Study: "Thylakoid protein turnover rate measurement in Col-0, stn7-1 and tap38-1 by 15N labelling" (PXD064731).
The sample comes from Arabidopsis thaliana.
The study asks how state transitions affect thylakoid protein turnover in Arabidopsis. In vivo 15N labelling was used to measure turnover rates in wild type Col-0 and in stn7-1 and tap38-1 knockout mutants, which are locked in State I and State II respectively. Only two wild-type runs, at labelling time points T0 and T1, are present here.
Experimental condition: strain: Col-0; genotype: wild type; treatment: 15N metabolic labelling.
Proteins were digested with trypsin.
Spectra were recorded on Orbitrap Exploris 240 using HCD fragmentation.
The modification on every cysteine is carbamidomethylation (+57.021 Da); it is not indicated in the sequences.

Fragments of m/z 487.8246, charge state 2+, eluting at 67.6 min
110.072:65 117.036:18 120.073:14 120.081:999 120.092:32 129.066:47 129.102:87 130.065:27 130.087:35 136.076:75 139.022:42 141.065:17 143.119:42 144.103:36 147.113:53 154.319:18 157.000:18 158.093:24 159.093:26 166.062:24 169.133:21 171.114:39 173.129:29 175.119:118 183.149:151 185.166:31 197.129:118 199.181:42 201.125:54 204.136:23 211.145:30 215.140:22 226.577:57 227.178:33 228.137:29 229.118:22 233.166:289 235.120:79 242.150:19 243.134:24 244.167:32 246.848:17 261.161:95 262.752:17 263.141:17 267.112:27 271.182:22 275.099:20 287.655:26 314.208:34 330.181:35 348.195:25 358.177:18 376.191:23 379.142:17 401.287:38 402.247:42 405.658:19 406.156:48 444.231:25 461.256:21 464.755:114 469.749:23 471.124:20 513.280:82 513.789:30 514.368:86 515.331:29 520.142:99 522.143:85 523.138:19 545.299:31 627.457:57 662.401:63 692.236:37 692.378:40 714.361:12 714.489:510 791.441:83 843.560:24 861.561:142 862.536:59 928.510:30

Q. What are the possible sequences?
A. IFSILLLR, probability 0.99

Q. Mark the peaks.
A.
120.081,F immonium
158.093,y1-NH3
173.129,internal SI-CO
175.119,y1
199.181,internal IL-CO
201.125,internal SI
227.178,internal IL
233.166,a2
261.161,b2
314.208,internal SIL
330.181,b3-H2O
348.195,b3
401.287,y3
514.368,y4
627.457,y5
714.489,y6
861.561,y7

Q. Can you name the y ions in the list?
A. y1, y3, y4, y5, y6 and y7.

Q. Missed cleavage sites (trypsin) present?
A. No.

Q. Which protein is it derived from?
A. Protein Ycf2 (ycf2-A, P56786), residues 57 to 64; the same sequence is also encoded elsewhere (other genes: 2).

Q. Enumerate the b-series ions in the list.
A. b2 and b3.